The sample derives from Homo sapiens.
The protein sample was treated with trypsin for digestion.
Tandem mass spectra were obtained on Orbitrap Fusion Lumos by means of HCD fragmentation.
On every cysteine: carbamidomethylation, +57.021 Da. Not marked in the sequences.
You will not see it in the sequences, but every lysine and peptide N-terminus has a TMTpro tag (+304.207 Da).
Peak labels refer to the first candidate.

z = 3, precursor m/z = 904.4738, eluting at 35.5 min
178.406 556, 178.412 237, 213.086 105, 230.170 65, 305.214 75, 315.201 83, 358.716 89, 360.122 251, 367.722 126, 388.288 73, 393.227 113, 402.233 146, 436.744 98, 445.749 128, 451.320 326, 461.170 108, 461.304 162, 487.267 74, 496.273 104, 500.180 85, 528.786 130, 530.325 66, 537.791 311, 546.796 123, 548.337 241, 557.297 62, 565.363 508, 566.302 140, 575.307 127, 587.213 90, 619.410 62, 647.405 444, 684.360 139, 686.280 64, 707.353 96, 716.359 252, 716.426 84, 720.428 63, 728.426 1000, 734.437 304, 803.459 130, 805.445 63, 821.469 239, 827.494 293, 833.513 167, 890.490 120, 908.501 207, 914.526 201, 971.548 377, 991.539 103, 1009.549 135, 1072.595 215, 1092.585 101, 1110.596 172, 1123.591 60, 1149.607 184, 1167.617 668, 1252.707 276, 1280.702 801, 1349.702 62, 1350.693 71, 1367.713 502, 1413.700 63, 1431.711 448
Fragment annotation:
m/z 451.320: y1 +K
m/z 565.363: y2 +N
m/z 728.426: y3 +Y
m/z 827.494: y4 +V
m/z 914.526: y5 +S
m/z 971.548: y6 +G
m/z 1072.595: y7 +T
m/z 1431.711: y10 +PDM[Oxidation]
m/z 716.359: y10²⁺
m/z 461.304: b2 +GV
m/z 548.337: b3 +S
m/z 647.405: b4 +V
m/z 734.437: b5 +S
m/z 821.469: b6 +S
m/z 908.501: b7 +S
m/z 1009.549: b8 +T
m/z 1110.596: b9 +T
m/z 1167.617: b10 +G
m/z 1280.702: b11 +L
m/z 1367.713: y10-CH4SO
m/z 1413.700: y10-H2O
m/z 684.360: y10-CH4SO²⁺
m/z 707.353: y10-H2O²⁺
m/z 530.325: b3-H2O
m/z 716.426: b5-H2O
m/z 803.459: b6-H2O
m/z 890.490: b7-H2O
m/z 991.539: b8-H2O
m/z 1092.585: b9-H2O
m/z 1149.607: b10-H2O
m/z 619.410: a4
m/z 1252.707: a11
m/z 213.086: internal PD
m/z 360.122: internal PDM[Oxidation]
m/z 461.170: internal PDM[Oxidation]T
m/z 305.214: tag ion
Peptide: GVSVSSSTTGLPDM[Oxidation]TGSVYNK
Confidence: 99%
Could also be: nothing close
Modified residues: oxidation on M14; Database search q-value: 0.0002; Species: Homo sapiens